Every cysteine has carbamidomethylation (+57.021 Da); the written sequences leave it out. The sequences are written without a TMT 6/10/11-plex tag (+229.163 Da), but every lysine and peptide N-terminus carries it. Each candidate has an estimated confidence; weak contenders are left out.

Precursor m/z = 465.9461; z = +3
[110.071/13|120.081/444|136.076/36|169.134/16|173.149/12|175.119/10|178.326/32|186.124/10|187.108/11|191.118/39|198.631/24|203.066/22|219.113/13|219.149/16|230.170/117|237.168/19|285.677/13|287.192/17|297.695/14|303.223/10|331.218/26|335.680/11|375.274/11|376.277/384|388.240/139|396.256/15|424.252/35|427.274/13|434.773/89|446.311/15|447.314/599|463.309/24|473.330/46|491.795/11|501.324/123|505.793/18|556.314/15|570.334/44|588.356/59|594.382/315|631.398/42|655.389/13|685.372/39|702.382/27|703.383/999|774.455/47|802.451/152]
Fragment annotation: y1 +K (376.277); y2 +A (447.314); y3 +F (594.382); y3^2 (297.695); b1 +T (331.218); b2 +G (388.240); b3 +I (501.324); b4 +S (588.356); b5 +D (703.383); b6 +V (802.451); b5-H2O (685.372); a1 (303.223); a3 (473.330); a6 (774.455); int FA-CO (191.118); int SD (203.066); int FA (219.113); imm. F (120.081); cleaved tag (230.170)
Candidates, best first:
1) TGISDVFAK	firm, 99%
Modifications: only the fixed ones | Elemental formula: C58[13C]8H108N12[15N]2O18 | Theoretical neutral mass: 1394.8175 Da | Mass error: -0.7 ppm | Share of listed intensity explained: 85% | Bond coverage: 8 of 8 | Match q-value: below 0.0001 | Species: Homo sapiens | Order not shown by the fragments: none

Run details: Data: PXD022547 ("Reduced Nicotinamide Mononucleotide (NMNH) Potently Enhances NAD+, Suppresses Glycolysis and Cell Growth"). The biological material was derived from Homo sapiens. Experimental condition: material: cultured cells. Digestion of the proteins employed trypsin. Mass spectrometer Orbitrap Fusion Lumos, fragmentation HCD.